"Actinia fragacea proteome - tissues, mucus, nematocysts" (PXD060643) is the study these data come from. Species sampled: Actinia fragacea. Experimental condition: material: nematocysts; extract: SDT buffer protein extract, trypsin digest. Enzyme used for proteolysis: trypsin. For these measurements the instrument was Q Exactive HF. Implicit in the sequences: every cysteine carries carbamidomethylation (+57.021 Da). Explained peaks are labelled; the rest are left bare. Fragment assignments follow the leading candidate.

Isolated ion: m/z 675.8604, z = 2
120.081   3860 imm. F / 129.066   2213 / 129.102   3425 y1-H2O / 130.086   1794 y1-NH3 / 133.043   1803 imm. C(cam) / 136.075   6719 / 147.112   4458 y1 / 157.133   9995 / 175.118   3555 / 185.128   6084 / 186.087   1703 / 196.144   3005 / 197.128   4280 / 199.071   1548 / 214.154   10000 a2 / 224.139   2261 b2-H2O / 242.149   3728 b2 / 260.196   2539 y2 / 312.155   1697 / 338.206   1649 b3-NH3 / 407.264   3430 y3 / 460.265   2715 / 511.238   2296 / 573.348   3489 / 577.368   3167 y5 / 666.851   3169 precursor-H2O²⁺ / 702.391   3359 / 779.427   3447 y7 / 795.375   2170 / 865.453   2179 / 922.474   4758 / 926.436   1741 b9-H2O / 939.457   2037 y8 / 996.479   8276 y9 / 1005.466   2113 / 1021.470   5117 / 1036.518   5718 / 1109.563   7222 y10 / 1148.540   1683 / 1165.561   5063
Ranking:
* QILGCSDGIFLK (near certain)
Theoretical neutral mass: 1349.7013 Da
Intensity explained: 45%
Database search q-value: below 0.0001
Precursor neutral mass: 1349.706 Da
Residues whose order the peaks leave open: Q1-I2, S6-D7, G8-I9